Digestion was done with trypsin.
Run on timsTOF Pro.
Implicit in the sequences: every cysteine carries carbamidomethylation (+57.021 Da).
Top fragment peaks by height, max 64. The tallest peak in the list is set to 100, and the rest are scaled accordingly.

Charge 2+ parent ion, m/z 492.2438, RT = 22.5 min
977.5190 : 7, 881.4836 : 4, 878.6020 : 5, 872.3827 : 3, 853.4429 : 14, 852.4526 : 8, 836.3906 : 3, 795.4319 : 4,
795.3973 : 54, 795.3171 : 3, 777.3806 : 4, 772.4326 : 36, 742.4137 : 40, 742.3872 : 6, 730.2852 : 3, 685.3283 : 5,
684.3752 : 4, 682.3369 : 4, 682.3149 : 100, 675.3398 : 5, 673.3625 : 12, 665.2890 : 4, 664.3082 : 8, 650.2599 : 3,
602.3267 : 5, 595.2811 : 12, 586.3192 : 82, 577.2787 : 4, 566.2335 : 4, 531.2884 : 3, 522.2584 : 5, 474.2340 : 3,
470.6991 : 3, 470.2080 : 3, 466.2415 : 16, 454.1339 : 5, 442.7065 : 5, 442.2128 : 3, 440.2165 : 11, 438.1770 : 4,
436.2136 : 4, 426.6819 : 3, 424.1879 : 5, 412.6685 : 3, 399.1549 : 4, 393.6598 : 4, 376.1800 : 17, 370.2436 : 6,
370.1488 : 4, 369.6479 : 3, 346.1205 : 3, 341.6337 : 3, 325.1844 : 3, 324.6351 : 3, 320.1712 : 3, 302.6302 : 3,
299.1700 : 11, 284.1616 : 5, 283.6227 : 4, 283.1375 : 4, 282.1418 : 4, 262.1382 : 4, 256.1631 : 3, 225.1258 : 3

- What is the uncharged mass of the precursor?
  The expression (m/z − 1.00728) × 2 evaluates to 982.473 Da.

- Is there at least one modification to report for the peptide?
  Modifications to report: none.

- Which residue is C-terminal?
  It is arginine (R).

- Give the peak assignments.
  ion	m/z
b3-H2O+	284.16
y8-NH3++	440.22
y4+	466.24
y5-H2O+	577.28
y5+	595.28
y6-H2O+	664.31
y6-NH3+	665.29
y6+	682.31
y7-H2O+	777.38
y7+	795.40

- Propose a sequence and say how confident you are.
  STLSEFGSR, 99%

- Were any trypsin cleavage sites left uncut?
  Zero missed sites.

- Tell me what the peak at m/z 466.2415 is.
  The ion y4+ accounts for m/z 466.2415: the last 4 residues (FGSR), charge 1+.

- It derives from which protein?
  Glycosyltransferase (CCNA_00466, A0A0H3C5G9), residues 374 to 382.